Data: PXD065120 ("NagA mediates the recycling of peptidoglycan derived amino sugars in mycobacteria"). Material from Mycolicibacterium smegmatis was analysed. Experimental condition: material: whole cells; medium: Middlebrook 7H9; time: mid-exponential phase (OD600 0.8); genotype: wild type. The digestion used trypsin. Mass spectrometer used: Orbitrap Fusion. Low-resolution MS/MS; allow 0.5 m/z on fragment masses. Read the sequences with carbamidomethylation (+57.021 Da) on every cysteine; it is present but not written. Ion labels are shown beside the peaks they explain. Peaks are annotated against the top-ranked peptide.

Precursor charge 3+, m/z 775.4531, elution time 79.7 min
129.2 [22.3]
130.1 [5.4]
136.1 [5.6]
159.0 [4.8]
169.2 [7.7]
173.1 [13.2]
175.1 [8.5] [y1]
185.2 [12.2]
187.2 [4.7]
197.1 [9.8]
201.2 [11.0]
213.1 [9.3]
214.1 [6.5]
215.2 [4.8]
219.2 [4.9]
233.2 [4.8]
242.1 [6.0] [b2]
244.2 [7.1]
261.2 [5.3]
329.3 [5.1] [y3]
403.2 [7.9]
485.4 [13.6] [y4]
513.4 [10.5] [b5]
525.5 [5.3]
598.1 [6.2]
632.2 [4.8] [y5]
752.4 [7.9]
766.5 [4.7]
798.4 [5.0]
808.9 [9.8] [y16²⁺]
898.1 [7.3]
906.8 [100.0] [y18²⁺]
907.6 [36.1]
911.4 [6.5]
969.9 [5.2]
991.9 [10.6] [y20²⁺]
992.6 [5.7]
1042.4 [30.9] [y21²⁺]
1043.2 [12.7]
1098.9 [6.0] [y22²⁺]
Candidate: KITGIPVIGVGSVGLATEFRPGR
Confidence in the match: very likely, 90%
Modified residues: none | Theoretical neutral mass: 2323.3376 Da | Precursor mass error: -0.1 ppm | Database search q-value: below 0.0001 | Species: Mycolicibacterium smegmatis | Observed mass: 2323.337 Da | Residues whose order the peaks leave open: G4-I5, P6-V7, I8-E18, P21-G22